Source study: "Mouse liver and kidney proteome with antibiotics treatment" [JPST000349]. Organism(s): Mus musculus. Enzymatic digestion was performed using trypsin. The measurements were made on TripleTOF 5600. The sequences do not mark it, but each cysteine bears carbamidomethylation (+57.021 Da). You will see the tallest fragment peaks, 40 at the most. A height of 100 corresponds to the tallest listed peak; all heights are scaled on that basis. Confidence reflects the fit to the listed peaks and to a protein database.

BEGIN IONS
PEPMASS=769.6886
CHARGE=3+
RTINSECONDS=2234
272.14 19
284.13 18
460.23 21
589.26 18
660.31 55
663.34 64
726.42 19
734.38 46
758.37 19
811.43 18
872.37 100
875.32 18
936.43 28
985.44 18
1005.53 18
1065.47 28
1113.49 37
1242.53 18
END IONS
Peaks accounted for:
mz,ion
663.34,y5
734.38,y6 +A
936.43,y8 +SD
1065.47,y9 +E
589.26,b5
872.37,b8 +APD
985.44,b9 +L
1113.49,b10 +Q
1242.53,b11 +E
Best hit: RSTDEAPDLQEESDAPLYDR
P(correct): 90%
Molecular formula: C95H147N27O40 | Calculated monoisotopic mass: 2306.0299 Da | Mass error: +6.1 ppm | Explained intensity: 64% | Cleavages seen: 8 of 19 | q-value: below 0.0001 | From protein: Chloride intracellular channel protein (Clic5, A0A668KLB7) | Position in protein: 15-34 | Protein's organism: Mus musculus | Precursor neutral mass: 2306.044 Da